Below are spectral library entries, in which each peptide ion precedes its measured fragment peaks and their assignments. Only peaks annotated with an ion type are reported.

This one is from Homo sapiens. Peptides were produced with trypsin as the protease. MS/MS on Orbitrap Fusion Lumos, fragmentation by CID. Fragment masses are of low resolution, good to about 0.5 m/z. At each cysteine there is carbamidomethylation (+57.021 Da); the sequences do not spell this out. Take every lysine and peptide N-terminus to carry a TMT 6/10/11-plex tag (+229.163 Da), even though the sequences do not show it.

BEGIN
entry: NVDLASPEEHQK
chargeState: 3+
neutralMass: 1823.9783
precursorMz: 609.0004
321.23 ... 22.5 (y3 2+)
376.37 ... 80.1 (y1)
385.97 ... 15.5 (y4 2+ or y8 3+)
486.38 ... 9.3 (y2-H2O)
487.34 ... 17.1 (y2-NH3)
499.11 ... 100.0 (y6 2+)
504.38 ... 77.8 (y2)
505.38 ... 35.0 (y2 M+1)
542.53 ... 21.3 (y7 2+)
558.33 ... 48.1 (b3)
559.39 ... 23.3 (b3 M+1)
592.78 ... 18.9 (b9 2+)
634.73 ... 46.3 (y9 2+)
641.45 ... 31.7 (y3)
642.45 ... 16.6 (y3 M+1)
725.84 ... 47.5 (b11 2+)
742.51 ... 30.3 (b5)
829.51 ... 50.3 (b6)
1055.64 ... 13.2 (b8)
1184.70 ... 16.2 (b9)
END
How sure: 99%